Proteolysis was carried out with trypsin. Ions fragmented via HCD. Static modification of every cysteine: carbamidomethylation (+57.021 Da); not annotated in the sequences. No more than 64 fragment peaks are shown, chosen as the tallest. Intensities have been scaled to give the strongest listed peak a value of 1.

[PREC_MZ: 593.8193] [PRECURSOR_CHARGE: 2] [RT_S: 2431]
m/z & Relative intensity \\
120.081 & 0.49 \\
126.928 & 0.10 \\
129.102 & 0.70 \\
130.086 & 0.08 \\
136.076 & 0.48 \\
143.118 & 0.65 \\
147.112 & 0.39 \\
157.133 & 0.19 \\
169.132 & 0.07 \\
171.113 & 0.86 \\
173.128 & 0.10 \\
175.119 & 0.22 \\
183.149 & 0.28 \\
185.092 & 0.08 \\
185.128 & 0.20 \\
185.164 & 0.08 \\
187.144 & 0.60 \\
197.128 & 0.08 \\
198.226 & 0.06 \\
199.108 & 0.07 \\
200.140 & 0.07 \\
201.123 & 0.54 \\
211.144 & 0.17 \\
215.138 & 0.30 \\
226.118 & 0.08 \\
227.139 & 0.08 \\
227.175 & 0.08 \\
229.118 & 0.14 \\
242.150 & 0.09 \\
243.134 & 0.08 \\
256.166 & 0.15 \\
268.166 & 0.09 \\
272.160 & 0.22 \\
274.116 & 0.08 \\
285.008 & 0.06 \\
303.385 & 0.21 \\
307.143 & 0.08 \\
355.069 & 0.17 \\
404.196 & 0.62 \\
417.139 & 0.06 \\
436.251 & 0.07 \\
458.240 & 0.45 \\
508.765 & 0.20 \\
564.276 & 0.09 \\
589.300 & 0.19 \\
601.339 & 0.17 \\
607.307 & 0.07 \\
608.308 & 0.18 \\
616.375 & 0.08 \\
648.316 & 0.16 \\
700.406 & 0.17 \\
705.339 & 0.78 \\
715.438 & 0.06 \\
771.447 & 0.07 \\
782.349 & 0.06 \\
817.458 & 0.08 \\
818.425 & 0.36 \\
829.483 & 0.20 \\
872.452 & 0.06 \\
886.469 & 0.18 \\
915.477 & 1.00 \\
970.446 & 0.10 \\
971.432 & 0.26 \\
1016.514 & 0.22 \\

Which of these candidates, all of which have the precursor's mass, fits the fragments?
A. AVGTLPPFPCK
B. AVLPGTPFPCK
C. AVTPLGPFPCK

AVTPLGPFPCK, candidate C.

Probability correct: 99%
Peak labels: 915.477: y8, 171.113: b2, 705.339: y6, 129.102: y1-H2O, 143.118: a2, 404.196: y3, 201.123: VT internal, 120.081: imm F, 458.240: y8^2, 147.112: y1, 818.425: y7, 183.149: PL-CO internal, 1016.514: y9, 272.160: b3, 508.765: y9^2, 211.144: PL internal, 648.316: y5, 173.128: VT-CO internal, 268.166: PLG internal, 130.086: y1-NH3, 307.143: y2, 199.108: TP internal